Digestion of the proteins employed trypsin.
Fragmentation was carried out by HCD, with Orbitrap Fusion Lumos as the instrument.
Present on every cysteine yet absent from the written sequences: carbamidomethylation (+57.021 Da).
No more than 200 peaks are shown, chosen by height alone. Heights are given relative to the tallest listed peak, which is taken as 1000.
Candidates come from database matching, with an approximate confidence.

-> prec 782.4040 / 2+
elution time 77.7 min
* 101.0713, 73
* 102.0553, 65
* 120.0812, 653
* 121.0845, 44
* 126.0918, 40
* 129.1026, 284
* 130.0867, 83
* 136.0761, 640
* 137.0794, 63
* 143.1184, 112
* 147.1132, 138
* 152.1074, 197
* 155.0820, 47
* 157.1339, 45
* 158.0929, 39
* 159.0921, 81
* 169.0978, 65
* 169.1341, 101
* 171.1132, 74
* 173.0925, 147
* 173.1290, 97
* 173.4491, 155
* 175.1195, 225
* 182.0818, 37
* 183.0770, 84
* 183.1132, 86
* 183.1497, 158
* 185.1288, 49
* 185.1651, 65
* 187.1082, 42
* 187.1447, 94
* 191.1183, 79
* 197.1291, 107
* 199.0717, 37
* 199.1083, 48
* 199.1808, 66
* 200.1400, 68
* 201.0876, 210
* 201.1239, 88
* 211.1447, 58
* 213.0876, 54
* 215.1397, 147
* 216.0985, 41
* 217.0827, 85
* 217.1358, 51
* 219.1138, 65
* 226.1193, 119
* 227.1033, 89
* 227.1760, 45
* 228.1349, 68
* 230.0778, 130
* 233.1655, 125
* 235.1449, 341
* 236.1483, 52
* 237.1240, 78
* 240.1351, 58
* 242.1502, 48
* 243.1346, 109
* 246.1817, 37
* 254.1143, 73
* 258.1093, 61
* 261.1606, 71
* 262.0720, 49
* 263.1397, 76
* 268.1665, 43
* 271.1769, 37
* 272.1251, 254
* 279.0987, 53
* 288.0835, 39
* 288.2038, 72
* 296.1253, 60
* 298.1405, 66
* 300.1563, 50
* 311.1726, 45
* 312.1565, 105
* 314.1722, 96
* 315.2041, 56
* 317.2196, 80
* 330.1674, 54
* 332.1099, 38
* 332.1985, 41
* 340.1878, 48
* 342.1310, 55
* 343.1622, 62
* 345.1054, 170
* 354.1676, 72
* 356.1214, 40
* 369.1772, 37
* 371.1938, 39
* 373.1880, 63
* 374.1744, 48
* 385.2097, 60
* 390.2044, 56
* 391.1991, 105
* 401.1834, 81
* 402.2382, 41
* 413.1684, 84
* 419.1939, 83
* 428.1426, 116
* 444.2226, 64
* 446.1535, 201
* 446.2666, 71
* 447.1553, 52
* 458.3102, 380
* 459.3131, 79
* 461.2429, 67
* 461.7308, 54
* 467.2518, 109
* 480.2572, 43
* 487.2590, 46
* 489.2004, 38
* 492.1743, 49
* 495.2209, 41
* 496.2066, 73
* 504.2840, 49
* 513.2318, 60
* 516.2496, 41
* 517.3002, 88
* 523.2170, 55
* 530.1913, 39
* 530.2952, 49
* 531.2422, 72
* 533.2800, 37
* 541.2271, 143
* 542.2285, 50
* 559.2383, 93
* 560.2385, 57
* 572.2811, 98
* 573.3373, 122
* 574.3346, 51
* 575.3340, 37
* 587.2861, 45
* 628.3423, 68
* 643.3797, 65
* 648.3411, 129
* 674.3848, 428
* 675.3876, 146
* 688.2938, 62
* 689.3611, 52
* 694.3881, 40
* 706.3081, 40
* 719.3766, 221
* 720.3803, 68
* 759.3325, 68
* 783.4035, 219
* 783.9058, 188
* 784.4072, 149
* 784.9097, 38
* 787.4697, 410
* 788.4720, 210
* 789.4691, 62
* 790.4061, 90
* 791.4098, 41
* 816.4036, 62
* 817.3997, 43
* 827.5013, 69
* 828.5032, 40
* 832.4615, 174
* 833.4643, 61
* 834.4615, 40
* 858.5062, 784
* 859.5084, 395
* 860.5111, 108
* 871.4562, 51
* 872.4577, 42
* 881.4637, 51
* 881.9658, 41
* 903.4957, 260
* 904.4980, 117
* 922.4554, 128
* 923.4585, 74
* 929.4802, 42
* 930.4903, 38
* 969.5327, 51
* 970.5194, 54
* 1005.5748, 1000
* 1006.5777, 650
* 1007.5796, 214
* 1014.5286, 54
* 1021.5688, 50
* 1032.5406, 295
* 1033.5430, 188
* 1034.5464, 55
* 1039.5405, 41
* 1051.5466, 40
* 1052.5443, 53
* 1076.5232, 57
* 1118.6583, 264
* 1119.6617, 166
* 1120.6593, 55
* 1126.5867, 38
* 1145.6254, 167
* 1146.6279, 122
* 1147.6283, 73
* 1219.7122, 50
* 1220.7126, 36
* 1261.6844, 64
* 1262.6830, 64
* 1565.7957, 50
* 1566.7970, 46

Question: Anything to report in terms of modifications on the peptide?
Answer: No, there is none to report.

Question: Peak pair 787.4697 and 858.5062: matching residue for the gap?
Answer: The residue matching the gap of 71.0365 is alanine (A), residue mass 71.0371.

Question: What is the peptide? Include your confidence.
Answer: GGDDTLFALTDGILR
Estimated probability: 99%

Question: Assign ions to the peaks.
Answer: y1 +R at 175.1195, y2 +L at 288.2038, y4 +GI at 458.3102, y5 +D at 573.3373, y6 +T at 674.3848, y7 +L at 787.4697, y8 +A at 858.5062, y9 +F at 1005.5748, y10 +L at 1118.6583, y11 +T at 1219.7122, b3 +GGD at 230.0778, b4 +D at 345.1054, b5 +T at 446.1535, b6 +L at 559.2383, b7 +F at 706.3081, y1-NH3 at 158.0929, y2-NH3 at 271.1769, b5-H2O at 428.1426, b6-H2O at 541.2271, b7-H2O at 688.2938, b8-H2O at 759.3325, a6 at 531.2422, GDD internal at 288.0835, DTL-H2O internal at 312.1565, DTL internal at 330.1674, DDT internal at 332.1099, LFA internal at 332.1985, F immonium at 120.0812, F immonium iso1 at 121.0845, b5 iso1 at 447.1553, y4 iso1 at 459.3131, b6-H2O iso1 at 542.2285, b6 iso1 at 560.2385, y6 iso1 at 675.3876, y7 iso1 at 788.4720, y7 iso2 at 789.4691, y8 iso1 at 859.5084, y8 iso2 at 860.5111, y9 iso1 at 1006.5777, y9 iso2 at 1007.5796, y10 iso1 at 1119.6617, y10 iso2 at 1120.6593, y11 iso1 at 1220.7126

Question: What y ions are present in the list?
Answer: y1, y2, y4, y5, y6, y7, y8, y9, y10 and y11.